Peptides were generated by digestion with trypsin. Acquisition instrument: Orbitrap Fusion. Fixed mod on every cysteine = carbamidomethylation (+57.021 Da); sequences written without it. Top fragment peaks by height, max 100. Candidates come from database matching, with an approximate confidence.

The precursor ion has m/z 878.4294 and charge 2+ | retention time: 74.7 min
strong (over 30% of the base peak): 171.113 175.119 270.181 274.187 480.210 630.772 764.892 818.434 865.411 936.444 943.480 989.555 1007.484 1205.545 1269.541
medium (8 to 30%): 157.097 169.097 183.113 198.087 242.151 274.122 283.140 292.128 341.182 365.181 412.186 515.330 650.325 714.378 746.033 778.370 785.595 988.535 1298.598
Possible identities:
- AVVSTYQAASGAGLDAM(ox)K	almost certain
Calculated mass: 1754.8509 Da
Precursor mass error: -3.8 ppm
Stretches of unproven order: A1-V2, S4-T5, Y6-Q7, G11-A12, G13-L14, A16-K18
Peak assignments: b2+ 171.113; internal-AGL 242.151; b3+ 270.181; y3+ 365.181; y4+ 480.210; y6+ 650.325; y8-CH4SO+ 714.378; y8+ 778.370; y9+ 865.411; y10+ 936.444; y11-CH4SO+ 943.480; y11+ 1007.484; y13+ 1298.598